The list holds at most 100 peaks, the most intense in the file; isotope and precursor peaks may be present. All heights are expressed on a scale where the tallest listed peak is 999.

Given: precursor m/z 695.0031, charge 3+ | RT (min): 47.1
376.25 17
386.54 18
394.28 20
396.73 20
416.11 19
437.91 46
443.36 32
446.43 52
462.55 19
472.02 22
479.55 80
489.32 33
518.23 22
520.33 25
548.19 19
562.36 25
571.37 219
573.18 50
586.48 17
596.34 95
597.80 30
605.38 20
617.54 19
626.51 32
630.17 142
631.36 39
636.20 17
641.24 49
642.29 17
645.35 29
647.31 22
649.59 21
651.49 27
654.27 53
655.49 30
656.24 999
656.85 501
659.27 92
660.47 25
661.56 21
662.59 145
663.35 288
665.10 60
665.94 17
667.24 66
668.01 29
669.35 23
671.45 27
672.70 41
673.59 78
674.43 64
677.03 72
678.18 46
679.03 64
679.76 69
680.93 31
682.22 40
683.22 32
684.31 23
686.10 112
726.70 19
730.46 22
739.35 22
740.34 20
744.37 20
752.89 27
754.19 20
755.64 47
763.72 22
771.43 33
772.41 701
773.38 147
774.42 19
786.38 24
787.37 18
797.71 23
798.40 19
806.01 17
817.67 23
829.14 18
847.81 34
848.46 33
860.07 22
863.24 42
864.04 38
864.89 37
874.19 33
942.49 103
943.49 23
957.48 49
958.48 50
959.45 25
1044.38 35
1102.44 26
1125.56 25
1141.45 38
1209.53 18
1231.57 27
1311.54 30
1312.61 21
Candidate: (tmt)-TGTP(ox)GLP(ox)GPP(ox)GPM(ox)GP(ox)P(ox)GDR [45%]; else (tmt)-TGTP(ox)GLP(ox)GPP(ox)GP(ox)MGP(ox)P(ox)GDR [20%]
The fragments leave the site open.
What each peak is (best match): y5 = 573.18 | y6 +G = 630.17 | y10 = 1044.38 | y11 +P = 1141.45 | y11²⁺ = 571.37 | y13 +P(ox)G = 1311.54 | y13²⁺ = 656.24 | y17²⁺ = 848.46 | b3 +(tmt)-TGT = 489.32 | b5 +P(ox)G = 659.27 | b6 +L = 772.41 | b8 +P(ox)G = 942.49 | b11 +PP(ox)G = 1209.53 | b5-H2O = 641.24 | b11-H2O²⁺ = 596.34 | y6 iso1 = 631.36 | b5-H2O iso1 = 642.29 | b6 iso1 = 773.38 | b8 iso1 = 943.49 | y13 iso1 = 1312.61

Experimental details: The sample material stems from Mus musculus. Proteolysis was carried out with trypsin. Acquisition details: instrument Orbitrap Fusion Lumos, fragmentation CID. Expect fragment mass errors of up to 0.5 m/z.